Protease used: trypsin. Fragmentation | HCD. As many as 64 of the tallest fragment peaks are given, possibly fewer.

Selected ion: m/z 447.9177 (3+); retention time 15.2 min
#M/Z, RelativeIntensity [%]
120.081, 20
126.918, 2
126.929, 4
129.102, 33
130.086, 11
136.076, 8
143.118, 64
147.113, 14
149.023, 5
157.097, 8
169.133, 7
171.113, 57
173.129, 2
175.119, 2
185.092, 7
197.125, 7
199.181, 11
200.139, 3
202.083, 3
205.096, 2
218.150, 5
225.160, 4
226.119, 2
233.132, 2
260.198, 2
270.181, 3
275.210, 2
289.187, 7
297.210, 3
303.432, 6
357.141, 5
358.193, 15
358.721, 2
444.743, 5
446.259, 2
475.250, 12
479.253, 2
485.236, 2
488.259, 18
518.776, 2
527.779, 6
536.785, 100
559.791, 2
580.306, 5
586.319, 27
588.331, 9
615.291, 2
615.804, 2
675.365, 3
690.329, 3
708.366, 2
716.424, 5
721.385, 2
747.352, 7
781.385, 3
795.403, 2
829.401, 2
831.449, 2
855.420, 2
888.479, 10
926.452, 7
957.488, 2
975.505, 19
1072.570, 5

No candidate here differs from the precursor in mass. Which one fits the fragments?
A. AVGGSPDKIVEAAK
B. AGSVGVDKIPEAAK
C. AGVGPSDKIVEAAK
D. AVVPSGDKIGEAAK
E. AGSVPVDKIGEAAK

Candidate D: AVVPSGDKIGEAAK.

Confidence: 99%
Matched peaks: 536.785 -> y11²⁺; 143.118 -> a2; 171.113 -> b2; 129.102 -> y1-H2O; 586.319 -> y12²⁺; 975.505 -> y10; 488.259 -> y10²⁺; 358.193 -> y11³⁺; 147.113 -> y1; 475.250 -> y5; 130.086 -> y1-NH3; 888.479 -> y9; 588.331 -> y6; 157.097 -> internal PS-CO; 185.092 -> internal PS; 289.187 -> y3; 527.779 -> y11-H2O²⁺; 357.141 -> internal PSGD; 444.743 -> y9²⁺; 716.424 -> y7; 1072.570 -> y11; 218.150 -> y2; 270.181 -> b3; 200.139 -> y2-H2O; 485.236 -> internal PSGDK; 479.253 -> y10-H2O²⁺; 358.721 -> y7²⁺; 831.449 -> y8